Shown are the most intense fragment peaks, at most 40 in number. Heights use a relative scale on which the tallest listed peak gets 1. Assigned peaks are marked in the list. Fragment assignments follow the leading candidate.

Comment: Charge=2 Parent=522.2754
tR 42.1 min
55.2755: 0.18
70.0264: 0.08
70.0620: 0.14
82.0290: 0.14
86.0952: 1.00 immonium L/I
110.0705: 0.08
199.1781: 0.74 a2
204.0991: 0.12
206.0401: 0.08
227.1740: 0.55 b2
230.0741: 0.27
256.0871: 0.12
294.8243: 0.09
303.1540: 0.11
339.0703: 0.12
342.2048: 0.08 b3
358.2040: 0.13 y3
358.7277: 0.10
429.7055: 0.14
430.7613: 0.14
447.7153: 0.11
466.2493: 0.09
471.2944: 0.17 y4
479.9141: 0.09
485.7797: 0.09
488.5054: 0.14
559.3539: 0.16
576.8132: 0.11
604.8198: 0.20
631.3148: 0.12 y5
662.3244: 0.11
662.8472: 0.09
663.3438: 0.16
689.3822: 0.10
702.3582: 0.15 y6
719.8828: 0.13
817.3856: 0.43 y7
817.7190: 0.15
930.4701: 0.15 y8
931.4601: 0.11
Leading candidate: LLDAC[Carbamidomethyl]INPK
Est. probability: 90%
Modifications: carbamidomethylation on C5
Theoretical neutral mass: 1042.5481 Da
Bonds covered: 6 of 8
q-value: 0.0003
Neutral mass: 1042.536 Da
Residues the ladder does not order: N7-K9

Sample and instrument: The sample material stems from Morus alba. Sample details: material: suspension culture cells; extract: total protein, phenol extraction, tryptic digest. The peptides come from proteins digested with trypsin. Which instrument and fragmentation? 6550 iFunnel Q-TOF LC/MS and CID.